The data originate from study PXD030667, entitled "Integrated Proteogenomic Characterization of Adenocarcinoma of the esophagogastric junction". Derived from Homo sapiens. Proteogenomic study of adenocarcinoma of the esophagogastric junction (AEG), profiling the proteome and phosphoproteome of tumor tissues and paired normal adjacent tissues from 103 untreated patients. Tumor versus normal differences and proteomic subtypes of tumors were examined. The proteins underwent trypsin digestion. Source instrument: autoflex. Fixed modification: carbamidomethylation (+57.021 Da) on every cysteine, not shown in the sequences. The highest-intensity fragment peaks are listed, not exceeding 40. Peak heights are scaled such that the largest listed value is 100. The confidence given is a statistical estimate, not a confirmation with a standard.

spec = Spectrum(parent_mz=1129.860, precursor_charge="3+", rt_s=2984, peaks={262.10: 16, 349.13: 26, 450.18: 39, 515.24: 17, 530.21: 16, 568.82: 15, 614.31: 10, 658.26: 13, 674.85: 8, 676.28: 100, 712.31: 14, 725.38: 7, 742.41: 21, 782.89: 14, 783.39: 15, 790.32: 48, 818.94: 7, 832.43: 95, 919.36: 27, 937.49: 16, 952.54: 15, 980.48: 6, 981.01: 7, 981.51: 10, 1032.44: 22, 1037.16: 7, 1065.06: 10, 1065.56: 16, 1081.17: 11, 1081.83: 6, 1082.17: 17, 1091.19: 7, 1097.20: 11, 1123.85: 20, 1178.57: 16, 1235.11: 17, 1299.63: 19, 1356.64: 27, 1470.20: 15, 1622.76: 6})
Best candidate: KSPSDVKPLPSPDTDVPLSS(ph)VEIENPETSDQ, more likely than not, 80% or KSPSDVKPLPSPDTDVPLS(ph)SVEIENPETSDQ, less likely, 20%
Too few site-determining ions to place the modification firmly.
Neutral mass: 3386.558 Da
Fragment ions, assuming the first: y2 at 262.10, y3 at 349.13, y4 at 450.18, b5 at 515.24, internal-PETSD at 530.21, b11(2+) at 568.82, b6 at 614.31, y6-H2O at 658.26, b13(2+) at 674.85, y6 at 676.28, b14(2+) at 725.38, b7 at 742.41, b15(2+) at 782.89, b15(2+) isotope at 783.39, y7 at 790.32, b16(2+) at 832.43, y8 at 919.36, b18(2+) at 937.49, b9 at 952.54, b19(2+) at 981.01, b19(2+) isotope at 981.51, y9 at 1032.44, b21-H3PO4(2+) at 1065.06, b21-H3PO4(2+) isotope at 1065.56, precursor-H3PO4(3+) at 1097.20, precursor-H2O(3+) at 1123.85, b22(2+) at 1178.57, b23(2+) at 1235.11, b24(2+) at 1299.63, b25(2+) at 1356.64